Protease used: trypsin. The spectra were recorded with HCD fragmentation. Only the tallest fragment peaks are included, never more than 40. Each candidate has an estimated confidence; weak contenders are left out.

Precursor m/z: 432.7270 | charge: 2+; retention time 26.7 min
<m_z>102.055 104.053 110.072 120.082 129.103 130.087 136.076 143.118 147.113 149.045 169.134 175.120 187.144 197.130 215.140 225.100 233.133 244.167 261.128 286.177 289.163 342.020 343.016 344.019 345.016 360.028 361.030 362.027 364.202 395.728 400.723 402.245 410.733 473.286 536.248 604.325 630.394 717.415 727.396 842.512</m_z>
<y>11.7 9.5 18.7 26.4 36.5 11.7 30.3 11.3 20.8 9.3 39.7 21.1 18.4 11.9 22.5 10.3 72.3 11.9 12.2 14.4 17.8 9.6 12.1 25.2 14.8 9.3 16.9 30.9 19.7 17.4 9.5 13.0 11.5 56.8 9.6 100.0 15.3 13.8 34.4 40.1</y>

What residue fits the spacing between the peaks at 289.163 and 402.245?
That is a gap of 113.082, so it matches leucine or isoleucine (L/I) (residue mass 113.084).

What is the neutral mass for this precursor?
The neutral mass is 863.439 Da, from (m/z − 1.00728) × 2.

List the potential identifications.
- M(ox)IMALGGR (99%)

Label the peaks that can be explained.
m/z 175.120: y1
m/z 289.163: y3
m/z 402.245: y4
m/z 473.286: y5
m/z 604.325: y6
m/z 717.415: y7
m/z 261.128: b2
m/z 197.130: b2-CH4SO
m/z 233.133: a2
m/z 104.053: imm M

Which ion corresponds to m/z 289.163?
m/z: 289.163 | Ion: y3 | Description: the last 3 residues (GGR), charge 1+

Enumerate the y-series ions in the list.
y1, y3, y4, y5, y6 and y7.

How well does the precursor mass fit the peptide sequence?
Calculated m/z: 432.7251; error: +4.3 ppm.

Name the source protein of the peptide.
Mitochondrial inner membrane m-AAA protease component YTA10 (AFG3, P39925), residues 610 to 617.